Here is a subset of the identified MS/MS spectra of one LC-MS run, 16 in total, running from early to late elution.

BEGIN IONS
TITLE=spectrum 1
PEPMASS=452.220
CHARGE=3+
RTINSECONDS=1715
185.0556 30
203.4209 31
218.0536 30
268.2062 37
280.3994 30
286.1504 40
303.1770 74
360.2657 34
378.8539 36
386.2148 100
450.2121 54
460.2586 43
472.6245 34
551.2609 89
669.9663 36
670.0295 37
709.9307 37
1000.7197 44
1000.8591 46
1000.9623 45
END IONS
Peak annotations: 303.1770 -> y2, 450.2121 -> y3, 551.2609 -> y4, 460.2586 -> b4, 286.1504 -> y2-NH3, 386.2148 -> y3-CH4SO
Peptide: KM[Oxidation]LATNETM[Oxidation]QR (strong)
Modifications: oxidation on M2 and oxidation on M9
Formula: C53H95N17O20S2
Calculated mass: 1353.6381 Da
Matched intensity: 44%
Protein match: Polysulfide reductase, subunit B, putative (CT2241, Q8KAC2)
Residues: 234-244
Protein's organism: Chlorobaculum tepidum

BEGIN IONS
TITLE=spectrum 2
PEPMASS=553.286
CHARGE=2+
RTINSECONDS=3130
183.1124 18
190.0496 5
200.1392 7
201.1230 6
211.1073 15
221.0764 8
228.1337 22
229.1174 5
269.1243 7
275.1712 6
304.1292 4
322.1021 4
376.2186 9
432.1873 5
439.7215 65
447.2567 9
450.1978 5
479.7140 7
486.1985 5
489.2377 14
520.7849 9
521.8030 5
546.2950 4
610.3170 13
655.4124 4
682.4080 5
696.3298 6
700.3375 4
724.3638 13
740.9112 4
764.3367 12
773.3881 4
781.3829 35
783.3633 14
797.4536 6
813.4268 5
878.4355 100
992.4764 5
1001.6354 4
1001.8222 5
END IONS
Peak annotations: 275.1712 -> y3, 376.2186 -> y4, 447.2567 -> y5, 610.3170 -> y6, 724.3638 -> y7, 781.3829 -> y8, 878.4355 -> y9, 439.7215 -> y9++, 992.4764 -> y10, 228.1337 -> b2, 201.1230 -> y2-NH3, 211.1073 -> b2-NH3, 200.1392 -> a2, 269.1243 -> internal NPG, 432.1873 -> internal PGNY, 450.1978 -> internal NYAT
Peptide: INPGNYATGAK (very strong)
Modifications: none
Formula: C48H76N14O16
Calculated mass: 1104.5564 Da
Matched intensity: 66%
Protein match: 4-hydroxy-3-methylbut-2-en-1-yl diphosphate synthase (flavodoxin) (ispG, Q8KG23)
Residues: 177-187
Protein's organism: Chlorobaculum tepidum

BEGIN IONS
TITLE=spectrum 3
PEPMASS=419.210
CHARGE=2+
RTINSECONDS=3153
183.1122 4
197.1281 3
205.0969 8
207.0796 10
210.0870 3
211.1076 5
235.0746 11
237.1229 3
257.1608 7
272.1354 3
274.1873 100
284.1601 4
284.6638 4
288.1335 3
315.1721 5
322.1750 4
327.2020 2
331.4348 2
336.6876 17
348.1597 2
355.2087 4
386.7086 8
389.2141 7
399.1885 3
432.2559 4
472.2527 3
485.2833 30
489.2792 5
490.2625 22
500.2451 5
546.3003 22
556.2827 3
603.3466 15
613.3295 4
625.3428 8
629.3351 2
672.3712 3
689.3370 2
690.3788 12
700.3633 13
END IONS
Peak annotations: 603.3466 -> y6, 690.3788 -> y7, 235.0746 -> b2, 672.3712 -> y7-H2O, 336.6876 -> y7-H2O++, 207.0796 -> a2
Peptide: M[Oxidation]SNALASK (strong)
Modifications: oxidation on M1
Formula: C33H60N10O13S
Calculated mass: 836.4062 Da
Matched intensity: 18%
Protein match: Small ribosomal subunit protein bS18 (rpsR, Q8KAM3)
Residues: 1-8
Protein's organism: Chlorobaculum tepidum

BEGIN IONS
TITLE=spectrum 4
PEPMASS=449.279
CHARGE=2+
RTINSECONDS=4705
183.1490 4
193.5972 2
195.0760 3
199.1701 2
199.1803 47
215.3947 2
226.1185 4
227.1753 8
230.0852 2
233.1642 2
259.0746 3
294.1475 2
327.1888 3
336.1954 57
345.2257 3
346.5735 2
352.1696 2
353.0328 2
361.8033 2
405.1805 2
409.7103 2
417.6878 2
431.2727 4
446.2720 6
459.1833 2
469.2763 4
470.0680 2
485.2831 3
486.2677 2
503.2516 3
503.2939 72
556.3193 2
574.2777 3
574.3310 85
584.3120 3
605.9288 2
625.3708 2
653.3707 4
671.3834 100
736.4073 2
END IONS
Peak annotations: 345.2257 -> y3, 446.2720 -> y4, 503.2939 -> y5, 574.3310 -> y6, 671.3834 -> y7, 336.1954 -> y7++, 227.1753 -> b2, 485.2831 -> y5-H2O, 486.2677 -> y5-NH3, 556.3193 -> y6-H2O, 653.3707 -> y7-H2O, 327.1888 -> y7-H2O++, 199.1803 -> a2, 226.1185 -> internal PAG
Peptide: LIPAGTGLR (very strong)
Modifications: none
Formula: C40H72N12O11
Calculated mass: 896.5444 Da
Matched intensity: 86%
Protein match: DNA-directed RNA polymerase subunit beta' (rpoC, Q8KG14)
Residues: 1456-1464
Protein's organism: Chlorobaculum tepidum

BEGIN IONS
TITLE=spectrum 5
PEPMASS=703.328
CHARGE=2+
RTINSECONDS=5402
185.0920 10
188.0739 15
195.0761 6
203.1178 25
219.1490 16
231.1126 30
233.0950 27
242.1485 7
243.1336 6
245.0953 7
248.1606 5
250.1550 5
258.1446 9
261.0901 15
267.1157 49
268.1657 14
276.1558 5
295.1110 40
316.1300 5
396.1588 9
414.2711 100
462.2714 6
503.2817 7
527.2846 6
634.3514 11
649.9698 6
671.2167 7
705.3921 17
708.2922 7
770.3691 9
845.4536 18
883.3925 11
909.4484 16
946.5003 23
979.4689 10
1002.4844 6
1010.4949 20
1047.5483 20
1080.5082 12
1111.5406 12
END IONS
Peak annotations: 414.2711 -> y4, 634.3514 -> y6, 705.3921 -> y7, 909.4484 -> y9, 1010.4949 -> y10, 1111.5406 -> y11, 295.1110 -> b2, 396.1588 -> b3, 845.4536 -> y9-CH4SO, 946.5003 -> y10-CH4SO, 1047.5483 -> y11-CH4SO, 231.1126 -> b2-CH4SO, 267.1157 -> a2, 268.1657 -> internal PGL
Peptide: M[Oxidation]FTTGM[Oxidation]AGYPGLK (very strong)
Modifications: oxidation on M1 and oxidation on M6
Formula: C62H96N14O19S2
Calculated mass: 1404.6418 Da
Matched intensity: 60%
Protein match: Hydroxylamine reductase (hcp, Q8KBT4)
Residues: 312-324
Protein's organism: Chlorobaculum tepidum

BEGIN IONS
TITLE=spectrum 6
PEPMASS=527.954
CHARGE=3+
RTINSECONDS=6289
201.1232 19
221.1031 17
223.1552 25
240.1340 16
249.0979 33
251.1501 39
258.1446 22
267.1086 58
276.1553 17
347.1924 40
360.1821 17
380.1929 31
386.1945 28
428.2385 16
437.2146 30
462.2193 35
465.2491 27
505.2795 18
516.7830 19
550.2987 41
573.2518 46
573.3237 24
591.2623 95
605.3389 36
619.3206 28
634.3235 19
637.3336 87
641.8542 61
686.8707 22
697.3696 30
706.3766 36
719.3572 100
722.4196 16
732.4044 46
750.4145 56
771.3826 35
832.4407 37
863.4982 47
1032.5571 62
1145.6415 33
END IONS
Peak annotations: 276.1553 -> y2, 347.1924 -> y3, 462.2193 -> y4, 591.2623 -> y5, 719.3572 -> y6, 360.1821 -> y6++, 832.4407 -> y7, 1032.5571 -> y9, 516.7830 -> y9++, 1145.6415 -> y10, 573.3237 -> y10++, 641.8542 -> y11++, 428.2385 -> y11+++, 706.3766 -> y12++, 437.2146 -> b4, 550.2987 -> b5, 637.3336 -> b6, 750.4145 -> b7, 863.4982 -> b8, 258.1446 -> y2-H2O, 573.2518 -> y5-H2O, 697.3696 -> y12-H2O++, 619.3206 -> b6-H2O, 732.4044 -> b7-H2O, 722.4196 -> a7, 201.1232 -> internal LS, 223.1552 -> internal HL-CO, 249.0979 -> internal EH-H2O, 251.1501 -> internal HL, 267.1086 -> internal EH, 380.1929 -> internal LEH
Peptide: GLEHLSLLKEDAEK (very strong)
Modifications: none
Formula: C69H116N18O24
Calculated mass: 1580.8410 Da
Matched intensity: 85%
Protein match: Adenylylsulfate reductase, alpha subunit (apsA, Q8KE27)
Residues: 563-576
Protein's organism: Chlorobaculum tepidum

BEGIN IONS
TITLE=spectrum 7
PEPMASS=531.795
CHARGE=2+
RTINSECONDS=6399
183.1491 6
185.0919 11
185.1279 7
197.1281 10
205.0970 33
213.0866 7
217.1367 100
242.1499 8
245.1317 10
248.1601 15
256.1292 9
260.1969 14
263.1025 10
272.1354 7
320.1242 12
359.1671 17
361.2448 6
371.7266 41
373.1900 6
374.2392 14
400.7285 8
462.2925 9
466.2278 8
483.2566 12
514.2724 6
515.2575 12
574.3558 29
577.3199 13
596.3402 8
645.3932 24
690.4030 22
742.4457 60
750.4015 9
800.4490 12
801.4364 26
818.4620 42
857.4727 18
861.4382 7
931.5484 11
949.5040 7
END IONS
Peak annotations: 248.1601 -> y2, 361.2448 -> y3, 462.2925 -> y4, 577.3199 -> y5, 690.4030 -> y6, 818.4620 -> y7, 931.5484 -> y8, 245.1317 -> b2, 373.1900 -> b3, 800.4490 -> y7-H2O, 801.4364 -> y7-NH3, 400.7285 -> y7-H2O++, 217.1367 -> a2, 242.1499 -> internal IQ
Peptide: MIQLDTLTK (very strong)
Modifications: none
Formula: C46H83N11O15S
Calculated mass: 1061.5791 Da
Matched intensity: 42%
Protein match: PTS system, IIA component (CT0629, Q8KEQ6)
Residues: 166-174
Protein's organism: Chlorobaculum tepidum
Probably co-isolated: GFDPASLNIK (2+, m/z 531.29): 205.0970 -> b2, 260.1969 -> y2, 320.1242 -> b3, 374.2392 -> y3, 574.3558 -> y5, 645.3932 -> y6, 742.4457 -> y7, 857.4727 -> y8

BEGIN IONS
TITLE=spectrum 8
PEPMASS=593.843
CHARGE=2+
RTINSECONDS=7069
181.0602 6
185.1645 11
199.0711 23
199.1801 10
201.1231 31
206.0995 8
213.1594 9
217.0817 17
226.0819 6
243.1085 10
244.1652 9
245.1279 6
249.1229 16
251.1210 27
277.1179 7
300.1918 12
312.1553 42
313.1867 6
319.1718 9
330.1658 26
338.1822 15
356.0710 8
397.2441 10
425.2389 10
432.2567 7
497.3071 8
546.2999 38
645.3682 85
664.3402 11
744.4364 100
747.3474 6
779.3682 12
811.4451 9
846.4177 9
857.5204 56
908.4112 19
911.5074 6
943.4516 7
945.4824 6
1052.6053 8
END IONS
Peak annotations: 319.1718 -> y3, 432.2567 -> y4, 546.2999 -> y5, 645.3682 -> y6, 744.4364 -> y7, 857.5204 -> y8, 217.0817 -> b2, 330.1658 -> b3, 199.0711 -> b2-H2O, 312.1553 -> b3-H2O, 425.2389 -> b4-H2O, 185.1645 -> internal IV-CO, 201.1231 -> internal SI, 213.1594 -> internal IV, 313.1867 -> internal VVN
Peptide: ESIIVVNLSGR (very strong)
Modifications: none
Formula: C51H91N15O17
Calculated mass: 1185.6717 Da
Matched intensity: 65%
Protein match: Tryptophan synthase beta chain (trpB-1, Q8KF11)
Residues: 376-386
Protein's organism: Chlorobaculum tepidum

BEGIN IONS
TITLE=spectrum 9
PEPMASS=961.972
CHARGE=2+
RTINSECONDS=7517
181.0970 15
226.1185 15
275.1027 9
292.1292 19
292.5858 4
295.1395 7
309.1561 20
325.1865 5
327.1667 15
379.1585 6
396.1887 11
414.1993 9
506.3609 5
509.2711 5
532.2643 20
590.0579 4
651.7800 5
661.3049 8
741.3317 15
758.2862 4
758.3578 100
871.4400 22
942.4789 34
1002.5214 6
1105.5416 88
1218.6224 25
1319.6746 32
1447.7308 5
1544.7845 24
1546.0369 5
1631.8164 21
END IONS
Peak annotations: 532.2643 -> y5, 661.3049 -> y6, 758.3578 -> y7, 871.4400 -> y8, 942.4789 -> y9, 1105.5416 -> y10, 1218.6224 -> y11, 1319.6746 -> y12, 1447.7308 -> y13, 1544.7845 -> y14, 1631.8164 -> y15, 292.1292 -> b2, 379.1585 -> b3, 741.3317 -> y7-NH3, 275.1027 -> b2-NH3, 226.1185 -> internal PQ, 309.1561 -> internal PQT-H2O, 327.1667 -> internal PQT, 414.1993 -> internal SPQT
Peptide: YQSPQTIYAIPEGGWGR (very strong)
Modifications: none
Formula: C88H127N23O26
Calculated mass: 1921.9323 Da
Matched intensity: 86%
Protein match: ATPase AAA-type core domain-containing protein (CT0993, Q8KDQ2)
Residues: 128-144
Protein's organism: Chlorobaculum tepidum

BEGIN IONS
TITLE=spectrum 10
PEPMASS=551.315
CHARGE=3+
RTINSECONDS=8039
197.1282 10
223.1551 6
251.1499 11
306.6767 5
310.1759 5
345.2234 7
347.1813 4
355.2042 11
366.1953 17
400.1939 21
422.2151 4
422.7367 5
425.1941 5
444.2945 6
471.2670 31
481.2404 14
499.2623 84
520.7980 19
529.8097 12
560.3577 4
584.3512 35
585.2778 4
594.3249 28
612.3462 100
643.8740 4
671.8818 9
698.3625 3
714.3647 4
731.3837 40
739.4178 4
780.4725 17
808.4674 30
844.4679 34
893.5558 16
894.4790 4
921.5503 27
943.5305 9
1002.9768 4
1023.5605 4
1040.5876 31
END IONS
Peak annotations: 310.1759 -> y2, 481.2404 -> y4, 594.3249 -> y5, 731.3837 -> y6, 366.1953 -> y6++, 844.4679 -> y7, 422.7367 -> y7++, 943.5305 -> y8, 1040.5876 -> y9, 520.7980 -> y9++, 400.1939 -> b4, 499.2623 -> b5, 612.3462 -> b6, 306.6767 -> b6++, 355.2042 -> b7++, 808.4674 -> b8, 921.5503 -> b9, 529.8097 -> b10++, 671.8818 -> b13++, 1023.5605 -> y9-NH3, 739.4178 -> y14-H2O++, 471.2670 -> a5, 584.3512 -> a6, 780.4725 -> a8, 893.5558 -> a9, 197.1282 -> internal PV, 223.1551 -> internal LH-CO, 251.1499 -> internal LH, 422.2151 -> internal HLNG, 560.3577 -> internal PVLHL
Peptide: RDGAVLPVLHLNGYK (very strong)
Modifications: none
Formula: C75H122N22O20
Calculated mass: 1650.9206 Da
Matched intensity: 93%
Protein match: Probable phosphoketolase (CT1524, Q8KCA0)
Residues: 195-209
Protein's organism: Chlorobaculum tepidum

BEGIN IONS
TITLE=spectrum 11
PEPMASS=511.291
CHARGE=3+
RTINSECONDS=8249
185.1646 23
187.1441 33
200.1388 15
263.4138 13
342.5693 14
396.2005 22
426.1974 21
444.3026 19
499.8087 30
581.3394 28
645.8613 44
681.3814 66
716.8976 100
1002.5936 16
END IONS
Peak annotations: 444.3026 -> y3, 499.8087 -> y9++, 581.3394 -> y10++, 645.8613 -> y11++, 681.3814 -> y12++, 716.8976 -> y13++
Peptide: VAAEYAALLGELRR (strong)
Modifications: none
Formula: C68H114N20O20
Calculated mass: 1530.8518 Da
Matched intensity: 65%
Protein match: DNA helicase, putative (CT1622, Q8KC08)
Residues: 910-923
Protein's organism: Chlorobaculum tepidum

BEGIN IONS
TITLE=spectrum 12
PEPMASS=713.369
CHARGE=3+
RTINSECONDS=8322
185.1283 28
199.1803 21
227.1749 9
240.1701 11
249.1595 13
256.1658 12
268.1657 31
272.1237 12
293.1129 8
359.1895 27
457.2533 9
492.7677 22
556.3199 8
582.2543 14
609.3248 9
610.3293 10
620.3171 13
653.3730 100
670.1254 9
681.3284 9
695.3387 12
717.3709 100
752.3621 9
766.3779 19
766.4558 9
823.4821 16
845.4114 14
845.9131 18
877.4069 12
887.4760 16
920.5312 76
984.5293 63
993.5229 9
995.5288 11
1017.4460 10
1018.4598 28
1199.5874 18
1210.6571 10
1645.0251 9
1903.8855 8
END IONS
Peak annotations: 620.3171 -> y5, 717.3709 -> y6, 359.1895 -> y6++, 887.4760 -> y8, 984.5293 -> y9, 492.7677 -> y9++, 185.1283 -> b2, 256.1658 -> b3, 695.3387 -> b6, 766.3779 -> b7, 457.2533 -> y4-CH4SO, 556.3199 -> y5-CH4SO, 653.3730 -> y6-CH4SO, 766.4558 -> y7-CH4SO, 823.4821 -> y8-CH4SO, 920.5312 -> y9-CH4SO, 268.1657 -> internal PGL
Peptide: LAAYEFAVSTTPGLPVM[Oxidation]QAR (strong)
Modifications: oxidation on M17
Formula: C96H152N24O29S
Calculated mass: 2137.0878 Da
Matched intensity: 67%
Protein match: SPOR domain-containing protein (CT1496, Q8KCC6)
Residues: 109-128
Protein's organism: Chlorobaculum tepidum

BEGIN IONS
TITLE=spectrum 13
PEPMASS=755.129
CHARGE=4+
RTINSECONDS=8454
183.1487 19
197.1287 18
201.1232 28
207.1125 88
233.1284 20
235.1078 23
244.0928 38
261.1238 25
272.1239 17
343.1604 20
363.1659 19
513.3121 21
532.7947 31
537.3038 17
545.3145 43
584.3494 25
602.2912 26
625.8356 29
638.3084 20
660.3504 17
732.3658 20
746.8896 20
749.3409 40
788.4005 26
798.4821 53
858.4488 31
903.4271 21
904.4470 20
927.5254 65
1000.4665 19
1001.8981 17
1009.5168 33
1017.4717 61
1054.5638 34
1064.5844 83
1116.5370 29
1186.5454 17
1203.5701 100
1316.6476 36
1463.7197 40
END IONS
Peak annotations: 545.3145 -> y4, 788.4005 -> y6, 903.4271 -> y7, 1017.4717 -> y8, 1116.5370 -> y9, 1203.5701 -> y10, 602.2912 -> y10++, 1316.6476 -> y11, 1463.7197 -> y12, 732.3658 -> y12++, 904.4470 -> y16++, 1009.5168 -> y18++, 235.1078 -> b2, 363.1659 -> b3, 1000.4665 -> b9, 1186.5454 -> y10-NH3, 207.1125 -> a2, 201.1232 -> internal LS, 244.0928 -> internal DQ
Peptide: AYQAANMHLPLSGTVFISVNDQDKNQR (very strong)
Modifications: none
Formula: C130H205N39O42S
Calculated mass: 3016.4825 Da
Matched intensity: 52%
Protein match: Carbamoyl-phosphate synthase, large subunit (carB2, Q8KC34)
Residues: 471-497
Protein's organism: Chlorobaculum tepidum

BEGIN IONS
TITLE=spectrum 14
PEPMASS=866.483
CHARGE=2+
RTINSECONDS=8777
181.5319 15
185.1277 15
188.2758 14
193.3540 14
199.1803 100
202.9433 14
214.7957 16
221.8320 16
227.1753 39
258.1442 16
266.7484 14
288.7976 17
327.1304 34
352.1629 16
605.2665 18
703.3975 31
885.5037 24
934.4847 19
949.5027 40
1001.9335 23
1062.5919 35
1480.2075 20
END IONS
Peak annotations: 703.3975 -> y6, 949.5027 -> y8, 1062.5919 -> y9, 227.1753 -> b2, 258.1442 -> y2-H2O, 885.5037 -> y8-CH4SO, 199.1803 -> a2, 185.1277 -> internal IA
Peptide: LIAGDSLLVM[Oxidation]NSLLEK (strong)
Modifications: oxidation on M10
Formula: C76H134N18O25S
Calculated mass: 1730.9488 Da
Matched intensity: 54%
Protein match: site-specific DNA-methyltransferase (adenine-specific) (CT1729, Q8KBQ5)
Residues: 142-157
Protein's organism: Chlorobaculum tepidum

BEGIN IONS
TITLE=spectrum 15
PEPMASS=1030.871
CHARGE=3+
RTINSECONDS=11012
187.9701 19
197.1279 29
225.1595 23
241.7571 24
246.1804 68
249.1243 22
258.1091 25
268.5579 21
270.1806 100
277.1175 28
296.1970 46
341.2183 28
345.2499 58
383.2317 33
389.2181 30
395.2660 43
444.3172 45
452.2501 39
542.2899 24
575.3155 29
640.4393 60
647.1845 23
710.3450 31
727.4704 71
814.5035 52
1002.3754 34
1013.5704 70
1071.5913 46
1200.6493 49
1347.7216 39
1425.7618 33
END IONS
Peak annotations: 246.1804 -> y2, 345.2499 -> y3, 444.3172 -> y4, 640.4393 -> y6, 727.4704 -> y7, 814.5035 -> y8, 1200.6493 -> y11, 1347.7216 -> y12, 270.1806 -> b3, 341.2183 -> b4, 575.3155 -> b6, 197.1279 -> internal PV, 249.1243 -> internal FE-CO, 258.1091 -> internal EQ, 277.1175 -> internal FE, 296.1970 -> internal PVV, 383.2317 -> internal SPVV, 389.2181 -> internal QLF, 395.2660 -> internal PVVV
Peptide: GIVAFSAEEAKQAAEQLFEEQSSPVVVVK (strong)
Modifications: none
Formula: C138H220N34O46
Calculated mass: 3089.5921 Da
Matched intensity: 69%
Protein match: Succinate--CoA ligase [ADP-forming] subunit beta (sucC, Q8KFE7)
Residues: 22-50
Protein's organism: Chlorobaculum tepidum

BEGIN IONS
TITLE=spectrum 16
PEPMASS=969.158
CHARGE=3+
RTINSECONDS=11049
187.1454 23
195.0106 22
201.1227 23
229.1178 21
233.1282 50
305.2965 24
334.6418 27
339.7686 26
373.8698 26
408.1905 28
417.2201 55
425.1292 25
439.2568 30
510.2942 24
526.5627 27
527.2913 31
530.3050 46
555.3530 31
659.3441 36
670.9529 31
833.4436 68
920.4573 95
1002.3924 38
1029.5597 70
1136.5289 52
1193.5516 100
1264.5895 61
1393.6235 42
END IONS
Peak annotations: 417.2201 -> y5, 530.3050 -> y6, 659.3441 -> y7, 920.4573 -> y9, 1136.5289 -> y11, 1193.5516 -> y12, 1264.5895 -> y13, 1393.6235 -> y14, 833.4436 -> b7, 1029.5597 -> b9, 201.1227 -> internal VE-CO, 229.1178 -> internal VE, 439.2568 -> internal PVLE, 510.2942 -> internal PVLEA
Peptide: VKTEDFLPVLEAAVEAGTDNFEIGGGAR (strong)
Modifications: none
Formula: C128H201N33O44
Calculated mass: 2904.4505 Da
Matched intensity: 64%
Protein match: Oxaloacetate decarboxylase, alpha subunit (oadA, Q8KE56)
Residues: 23-50
Protein's organism: Chlorobaculum tepidum

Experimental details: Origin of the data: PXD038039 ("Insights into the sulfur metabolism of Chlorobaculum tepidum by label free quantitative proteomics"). Sample source (organism): Chlorobaculum tepidum TLS. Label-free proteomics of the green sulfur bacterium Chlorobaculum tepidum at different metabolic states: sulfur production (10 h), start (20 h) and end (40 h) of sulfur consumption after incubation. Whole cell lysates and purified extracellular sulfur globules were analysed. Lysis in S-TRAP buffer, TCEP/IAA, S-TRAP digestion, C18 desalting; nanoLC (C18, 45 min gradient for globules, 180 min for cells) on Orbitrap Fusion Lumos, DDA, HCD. The proteins were cleaved with trypsin. Fragmentation type: HCD.